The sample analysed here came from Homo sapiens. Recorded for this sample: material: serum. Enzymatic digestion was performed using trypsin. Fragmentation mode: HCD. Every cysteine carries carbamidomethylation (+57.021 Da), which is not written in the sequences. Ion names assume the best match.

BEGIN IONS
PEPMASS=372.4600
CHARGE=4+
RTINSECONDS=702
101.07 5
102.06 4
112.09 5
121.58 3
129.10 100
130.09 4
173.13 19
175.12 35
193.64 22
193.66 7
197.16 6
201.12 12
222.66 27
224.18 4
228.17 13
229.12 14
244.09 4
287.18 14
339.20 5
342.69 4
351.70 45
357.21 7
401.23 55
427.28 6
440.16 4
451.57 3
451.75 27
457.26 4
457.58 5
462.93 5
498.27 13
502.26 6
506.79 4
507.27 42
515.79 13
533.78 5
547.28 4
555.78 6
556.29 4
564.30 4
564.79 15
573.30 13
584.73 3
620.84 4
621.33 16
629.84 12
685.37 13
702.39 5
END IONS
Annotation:
immonium Q: 101.07
immonium E: 102.06
immonium R-NH3: 112.09
internal TV-CO: 173.13
y(1): 175.12
internal TV: 201.12
y(3)(2+): 222.66
b(2): 228.17
internal ID: 229.12
internal DQ: 244.09
y(4)(2+): 287.18
y(5)-H2O(2+): 342.69
y(5)(2+): 351.70
internal KID: 357.21
y(6)(2+): 401.23
y(3)-NH3: 427.28
y(7)(2+): 451.75
b(8)(2+): 457.26
y(11)(3+): 462.93
y(8)-H2O(2+): 506.79
y(8)-NH3(2+): 507.27
y(8)(2+): 515.79
y(9)-H2O(2+): 564.30
y(9)-NH3(2+): 564.79
y(9)(2+): 573.30
y(10)-H2O(2+): 620.84
y(10)-NH3(2+): 621.33
y(10)(2+): 629.84
y(5)-NH3: 685.37
y(5): 702.39
Leading candidate: VKIDQTVEELRR at M+1
Match probability: 0.90
Elemental formula: C63H112N20O21
Matched intensity: 69%
Bonds covered: 10 of 11
Protein's organism: Homo sapiens
Observed mass: 1485.811 Da (M+1 peak)
Order not shown by the fragments: L10-R11